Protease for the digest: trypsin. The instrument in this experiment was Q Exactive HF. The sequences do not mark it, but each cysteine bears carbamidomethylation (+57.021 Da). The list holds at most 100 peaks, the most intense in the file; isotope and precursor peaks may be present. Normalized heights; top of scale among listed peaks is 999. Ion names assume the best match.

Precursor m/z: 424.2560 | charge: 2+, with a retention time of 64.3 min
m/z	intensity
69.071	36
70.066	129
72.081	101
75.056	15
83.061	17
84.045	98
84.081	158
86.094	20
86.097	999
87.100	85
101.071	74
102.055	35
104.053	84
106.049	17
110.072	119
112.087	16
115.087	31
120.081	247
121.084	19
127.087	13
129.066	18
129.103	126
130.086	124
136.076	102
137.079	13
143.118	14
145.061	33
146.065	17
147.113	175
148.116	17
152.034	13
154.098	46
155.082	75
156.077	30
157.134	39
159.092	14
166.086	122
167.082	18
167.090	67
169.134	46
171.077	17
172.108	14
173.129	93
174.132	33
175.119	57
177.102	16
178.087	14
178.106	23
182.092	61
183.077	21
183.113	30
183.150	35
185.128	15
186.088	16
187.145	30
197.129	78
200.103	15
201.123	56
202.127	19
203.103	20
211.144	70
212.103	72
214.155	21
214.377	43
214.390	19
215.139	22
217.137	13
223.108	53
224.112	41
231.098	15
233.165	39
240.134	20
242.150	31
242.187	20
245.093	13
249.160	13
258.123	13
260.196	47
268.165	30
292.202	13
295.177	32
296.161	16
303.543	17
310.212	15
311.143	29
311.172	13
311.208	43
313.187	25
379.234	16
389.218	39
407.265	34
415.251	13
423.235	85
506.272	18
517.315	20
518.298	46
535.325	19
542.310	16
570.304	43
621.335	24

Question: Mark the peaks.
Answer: y1 = 147.113 | y2 = 260.196 | y3 = 407.265 | y4 = 535.325 | y4²⁺ = 268.165 | b2 = 200.103 | b3 = 313.187 | y1-H2O = 129.103 | y1-NH3 = 130.086 | y2-H2O = 242.187 | y4-H2O = 517.315 | y4-NH3 = 518.298 | b2-H2O = 182.092 | b2-NH3 = 183.077 | b3-H2O = 295.177 | b3-NH3 = 296.161 | b5-H2O = 570.304 | a1 = 101.071 | a2 = 172.108 | precursor-H2O²⁺ = 415.251 | AI-CO internal = 157.134 | AI internal = 185.128 | IQ-CO internal = 214.155 | IQ internal = 242.150 | IQF internal = 389.218 | immonium Q-NH3 = 84.045 | immonium K-NH3 = 84.081 | immonium L/I = 86.097 | immonium F = 120.081 | immonium L/I+i = 87.100 | immonium F+i = 121.084 | y1+i = 148.116

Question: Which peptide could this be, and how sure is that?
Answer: QAIQFLK - 98%

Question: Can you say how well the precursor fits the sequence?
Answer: Against the calculated m/z of 424.2554, the error is +1.3 ppm.

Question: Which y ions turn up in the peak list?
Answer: y1, y2, y3 and y4.

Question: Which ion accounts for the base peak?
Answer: The peak at m/z 86.097 is immonium L/I: the immonium ion of leucine or isoleucine.